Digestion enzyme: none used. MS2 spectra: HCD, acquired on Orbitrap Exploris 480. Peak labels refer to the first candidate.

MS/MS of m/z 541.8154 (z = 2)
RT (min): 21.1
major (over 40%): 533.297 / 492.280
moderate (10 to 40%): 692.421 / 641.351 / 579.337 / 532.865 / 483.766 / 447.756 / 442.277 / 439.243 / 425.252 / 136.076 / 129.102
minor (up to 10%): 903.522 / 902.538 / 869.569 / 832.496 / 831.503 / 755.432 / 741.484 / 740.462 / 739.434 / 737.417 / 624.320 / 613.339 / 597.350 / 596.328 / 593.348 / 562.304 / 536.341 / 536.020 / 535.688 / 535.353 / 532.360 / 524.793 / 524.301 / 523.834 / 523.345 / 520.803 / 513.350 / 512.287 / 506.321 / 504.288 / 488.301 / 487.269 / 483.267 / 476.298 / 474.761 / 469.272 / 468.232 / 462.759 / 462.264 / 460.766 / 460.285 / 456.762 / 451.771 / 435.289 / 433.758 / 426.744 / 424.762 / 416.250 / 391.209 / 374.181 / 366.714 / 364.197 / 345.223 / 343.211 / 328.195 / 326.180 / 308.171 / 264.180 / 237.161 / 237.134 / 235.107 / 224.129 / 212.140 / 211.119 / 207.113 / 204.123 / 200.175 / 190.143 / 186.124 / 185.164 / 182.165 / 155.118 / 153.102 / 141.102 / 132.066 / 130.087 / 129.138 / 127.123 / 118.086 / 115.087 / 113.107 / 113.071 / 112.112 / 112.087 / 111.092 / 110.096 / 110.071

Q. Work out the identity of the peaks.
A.
  118.086 y1 +V
  345.223 y3 +RA
  442.277 y4 +P
  579.337 y5 +H
  692.421 y6 +L
  424.762 y7²⁺ +R
  460.285 y8²⁺ +A
  235.107 b2 +YA
  391.209 b3 +R
  504.288 b4 +L
  641.351 b5 +H
  447.756 b7²⁺ +PR
  483.267 b8²⁺ +A
  328.195 y3-NH3
  425.252 y4-NH3
  562.304 y5-NH3
  831.503 y7-NH3
  416.250 y7-NH3²⁺
  902.538 y8-NH3
  451.771 y8-NH3²⁺
  374.181 b3-NH3
  487.269 b4-NH3
  624.320 b5-NH3
  439.243 b7-NH3²⁺
  474.761 b8-NH3²⁺
  207.113 a2
  476.298 a4
  533.297 prec-NH3²⁺
  110.071 immonium H
  112.087 immonium R-NH3
  136.076 immonium Y

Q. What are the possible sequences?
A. YARLHPRAV 99%

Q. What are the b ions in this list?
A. b2, b3, b4, b5, b7 and b8.